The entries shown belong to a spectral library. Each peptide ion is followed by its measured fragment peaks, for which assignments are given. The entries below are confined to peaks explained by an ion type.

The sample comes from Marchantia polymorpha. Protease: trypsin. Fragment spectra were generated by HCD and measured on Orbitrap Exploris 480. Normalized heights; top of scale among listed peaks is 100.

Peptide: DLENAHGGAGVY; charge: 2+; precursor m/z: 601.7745
182.081:100 [y1]
922.400:91 [b10]
201.123:77 [a2]
136.075:75 [imm. Y]
129.102:33 [GV-CO internal]
865.377:20 [b9]
993.474:20 [a11]
680.298:18 [b6]
1021.468:18 [b11]
229.118:17 [b2]
380.167:14 [NAHG internal]
794.341:14 [b8]
652.302:12 [a6]
894.406:11 [a10]
737.317:9 [b7]
905.372:8 [b10-NH3]
543.239:8 [b5]
837.379:7 [a9]
323.146:7 [NAH internal]
904.380:7 [b10-H2O]
974.424:6 [y10]
157.096:5 [GV internal]
845.386:5 [y9]
281.149:5 [y2]
660.310:5 [y7]
Estimated confidence: 0.99